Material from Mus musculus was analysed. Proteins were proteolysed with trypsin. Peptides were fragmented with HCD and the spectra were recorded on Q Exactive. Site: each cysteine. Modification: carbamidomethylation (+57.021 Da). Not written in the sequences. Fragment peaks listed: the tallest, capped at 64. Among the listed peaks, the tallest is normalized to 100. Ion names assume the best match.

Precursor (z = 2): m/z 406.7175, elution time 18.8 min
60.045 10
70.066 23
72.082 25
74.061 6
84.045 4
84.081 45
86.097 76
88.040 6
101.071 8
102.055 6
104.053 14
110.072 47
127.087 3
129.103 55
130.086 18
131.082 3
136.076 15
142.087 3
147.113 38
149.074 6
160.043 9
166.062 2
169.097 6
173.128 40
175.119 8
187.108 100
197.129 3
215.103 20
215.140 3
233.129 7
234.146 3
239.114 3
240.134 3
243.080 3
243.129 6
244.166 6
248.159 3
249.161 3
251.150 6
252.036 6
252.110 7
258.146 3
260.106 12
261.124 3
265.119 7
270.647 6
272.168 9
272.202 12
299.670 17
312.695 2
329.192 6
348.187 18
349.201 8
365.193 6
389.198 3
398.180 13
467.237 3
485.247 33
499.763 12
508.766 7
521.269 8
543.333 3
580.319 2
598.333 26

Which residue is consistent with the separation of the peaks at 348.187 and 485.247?
Observed 137.060, residue mass 137.059, matched to histidine (H).

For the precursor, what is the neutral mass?
It is 811.420 Da, since (m/z − 1.00728) × 2 gives that value.

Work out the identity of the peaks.
ion	m/z
y1	147.11
y2	234.15
y3	348.19
y4	485.25
y4++	243.13
y5	598.33
y5++	299.67
y6++	349.20
b2	215.10
b4++	233.13
y1-H2O	129.10
y1-NH3	130.09
y4-H2O	467.24
y5-H2O	580.32
a1	88.04
a2	187.11
internal-IH	251.15
internal-HN	252.11
internal-IHN	365.19
immonium S	60.05
immonium V	72.08
immonium K-NH3	84.08
immonium L/I	86.10
immonium H	110.07

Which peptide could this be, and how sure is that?
DVIHNSK
How sure: almost certain

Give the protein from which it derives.
Monofunctional C1-tetrahydrofolate synthase, mitochondrial (Mthfd1l, Q3V3R1), residues 76 to 82.

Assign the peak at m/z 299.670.
m/z 299.670: y5++, the last 5 residues (IHNSK), charge 2+.

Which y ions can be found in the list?
y1, y2, y3, y4, y5 and y6.